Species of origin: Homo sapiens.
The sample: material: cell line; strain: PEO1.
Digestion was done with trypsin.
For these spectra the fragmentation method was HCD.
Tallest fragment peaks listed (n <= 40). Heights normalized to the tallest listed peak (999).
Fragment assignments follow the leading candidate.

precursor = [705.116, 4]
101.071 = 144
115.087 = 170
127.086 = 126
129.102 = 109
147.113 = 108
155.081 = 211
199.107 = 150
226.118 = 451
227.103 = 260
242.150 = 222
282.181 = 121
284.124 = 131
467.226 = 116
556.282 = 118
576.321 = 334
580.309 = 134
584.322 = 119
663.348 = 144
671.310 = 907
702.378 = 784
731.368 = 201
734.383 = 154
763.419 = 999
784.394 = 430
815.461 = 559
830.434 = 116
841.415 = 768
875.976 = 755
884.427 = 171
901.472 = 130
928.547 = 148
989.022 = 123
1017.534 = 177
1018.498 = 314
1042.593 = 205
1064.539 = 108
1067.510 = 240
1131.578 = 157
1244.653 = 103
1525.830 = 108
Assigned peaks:
* 147.113 = y1
* 1018.498 = y9
* 1131.578 = y10
* 1244.653 = y11
* 1525.830 = y14
* 763.419 = y14++
* 875.976 = y16++
* 584.322 = y16+++
* 989.022 = y18++
* 1017.534 = y19++
* 556.282 = b5
* 671.310 = b6
* 784.394 = b7
* 841.415 = b8
* 1067.510 = b10
* 129.102 = y1-H2O
* 127.086 = internal GP-CO
* 155.081 = internal GP
* 199.107 = internal PE-CO
* 226.118 = internal PQ
* 227.103 = internal PE
* 282.181 = internal PAL
* 284.124 = internal GPE
* 101.071 = Q immonium
Possible sequences: {"AREAQDLGPEPQPALLLGQQEGDRTK": 0.90}
Mods: none; Formula: C119H197N37O42; Theoretical neutral mass: 2816.4417 Da; Explained intensity: 66%; Organism: Homo sapiens; Precursor neutral mass: 2816.435 Da; Residues the ladder does not order: A1-Q5, P9-E10, P11-Q12, P13-L15, G18-T25